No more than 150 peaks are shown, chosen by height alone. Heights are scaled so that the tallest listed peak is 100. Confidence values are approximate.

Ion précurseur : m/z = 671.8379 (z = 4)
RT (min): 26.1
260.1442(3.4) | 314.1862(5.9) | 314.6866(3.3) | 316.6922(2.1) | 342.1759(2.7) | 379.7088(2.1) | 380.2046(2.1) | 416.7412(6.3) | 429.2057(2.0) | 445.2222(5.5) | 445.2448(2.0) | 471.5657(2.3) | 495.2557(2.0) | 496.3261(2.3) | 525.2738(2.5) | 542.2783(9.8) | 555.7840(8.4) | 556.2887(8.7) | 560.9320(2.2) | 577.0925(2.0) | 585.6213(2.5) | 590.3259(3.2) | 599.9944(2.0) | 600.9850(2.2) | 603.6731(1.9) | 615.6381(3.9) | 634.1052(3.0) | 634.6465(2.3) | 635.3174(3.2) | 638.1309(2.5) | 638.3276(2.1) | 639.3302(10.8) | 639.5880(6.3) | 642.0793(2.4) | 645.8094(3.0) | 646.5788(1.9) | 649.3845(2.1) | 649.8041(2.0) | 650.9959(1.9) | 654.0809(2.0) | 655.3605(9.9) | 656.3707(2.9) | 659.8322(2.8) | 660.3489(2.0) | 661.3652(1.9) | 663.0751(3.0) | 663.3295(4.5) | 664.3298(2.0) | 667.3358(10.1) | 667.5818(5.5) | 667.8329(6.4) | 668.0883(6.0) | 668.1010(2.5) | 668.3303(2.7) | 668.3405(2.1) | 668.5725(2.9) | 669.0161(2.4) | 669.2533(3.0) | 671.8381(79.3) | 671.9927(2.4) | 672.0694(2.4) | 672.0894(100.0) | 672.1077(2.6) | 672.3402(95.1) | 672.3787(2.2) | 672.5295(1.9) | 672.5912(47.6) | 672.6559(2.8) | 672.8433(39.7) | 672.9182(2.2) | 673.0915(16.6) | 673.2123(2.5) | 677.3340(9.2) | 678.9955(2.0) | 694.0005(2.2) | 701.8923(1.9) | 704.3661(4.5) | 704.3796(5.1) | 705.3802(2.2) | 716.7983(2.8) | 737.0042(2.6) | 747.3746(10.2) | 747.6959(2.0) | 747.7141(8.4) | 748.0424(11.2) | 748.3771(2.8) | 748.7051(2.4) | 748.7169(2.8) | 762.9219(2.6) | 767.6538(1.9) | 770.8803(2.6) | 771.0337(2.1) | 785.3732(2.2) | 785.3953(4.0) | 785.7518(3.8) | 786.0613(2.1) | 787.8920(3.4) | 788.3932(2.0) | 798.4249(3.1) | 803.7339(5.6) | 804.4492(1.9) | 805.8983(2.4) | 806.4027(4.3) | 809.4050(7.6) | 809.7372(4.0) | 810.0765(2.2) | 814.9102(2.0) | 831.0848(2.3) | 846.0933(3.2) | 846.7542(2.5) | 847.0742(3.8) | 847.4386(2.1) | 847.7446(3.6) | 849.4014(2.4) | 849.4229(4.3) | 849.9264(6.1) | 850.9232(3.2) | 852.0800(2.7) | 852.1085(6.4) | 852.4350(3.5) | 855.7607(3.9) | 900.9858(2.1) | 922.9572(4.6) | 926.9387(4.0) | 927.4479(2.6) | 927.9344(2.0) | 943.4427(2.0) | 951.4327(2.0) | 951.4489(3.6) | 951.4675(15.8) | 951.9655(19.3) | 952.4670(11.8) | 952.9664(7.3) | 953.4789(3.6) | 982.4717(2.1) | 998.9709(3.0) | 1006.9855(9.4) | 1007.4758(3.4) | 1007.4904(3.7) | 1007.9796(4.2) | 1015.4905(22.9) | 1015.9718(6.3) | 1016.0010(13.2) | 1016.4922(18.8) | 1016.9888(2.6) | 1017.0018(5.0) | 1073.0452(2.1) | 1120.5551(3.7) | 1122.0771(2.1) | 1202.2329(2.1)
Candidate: MKANPIQGFSAKWDYDKNEWKK
Conf.: very high
Elemental formula: C123H182N32O34S | Theoretical neutral mass: 2683.3217 Da | Precursor error: +0.3 ppm | Intensity explained: 63% | Bonds covered: 14 of 21 | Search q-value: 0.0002 | From protein: Cytochrome c oxidase subunit 4 isoform 1, mitochondrial (Cox4i1, P19783) | Protein positions: 148-169 | Taxon: Mus musculus | Measured neutral mass: 2683.322 Da | Order not shown by the fragments: M1-K2, A11-D14, Y15-D16, E19-K21
Peak identities:
| m/z | ion |
|---|---|
| 672.0894 | precursor++++ isotope |
| 672.3402 | precursor++++ 2nd isotope |
| 671.8381 | precursor++++ |
| 672.5912 | precursor++++ 3rd isotope |
| 1015.4905 | y16++ |
| 951.9655 | y15++ isotope |
| 951.4675 | y15++ |
| 1016.0010 | y16++ isotope |
| 952.4670 | y15++ 2nd isotope |
| 748.0424 | y18+++ 2nd isotope |
| 747.3746 | y18+++ |
| 667.3358 | precursor-H2O++++ |
| 655.3605 | b6 |
| 542.2783 | b5 |
| 1006.9855 | y16-NH3++ |
| 677.3340 | y16+++ |
| 556.2887 | y8++ isotope |
| 747.7141 | y18+++ isotope |
| 555.7840 | y8++ |
| 952.9664 | y15++ 3rd isotope |
| 667.8329 | precursor-NH3++++ isotope |
| 416.7412 | y6++ |
| 849.9264 | y13++ isotope |
| 668.0883 | precursor-NH3++++ 2nd isotope |
| 667.5818 | precursor-NH3++++ |
| 445.2222 | b4 |
| 922.9572 | y14++ |
| 704.3661 | y5 |
| 849.4229 | y13++ |
| 806.4027 | y12++ isotope |
| 785.3953 | y19+++ |
| 926.9387 | b16++ |
| 615.6381 | y14+++ |
| 1007.4904 | y16-NH3++ isotope |
| 1120.5551 | y18++ |
| 260.1442 | b2 |
| 787.8920 | b14++ |
| 590.3259 | y4 |
| 748.3771 | y18+++ 3rd isotope |
| 927.4479 | b16++ isotope |
| 846.7542 | b21+++ |
| 805.8983 | y12++ |
| 634.6465 | y15+++ |
| 668.3405 | precursor-NH3++++ 3rd isotope |
| 982.4717 | b17-NH3++ |
| 638.3276 | b6-NH3 |
| 788.3932 | b14++ isotope |

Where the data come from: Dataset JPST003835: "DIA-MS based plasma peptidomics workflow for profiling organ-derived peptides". Species of origin: Mus musculus. Sample conditions: material: liver; extract: endogenous peptide extract. The peptides went into the measurement without being digested by a protease. Mass spectrometer used: timsTOF HT.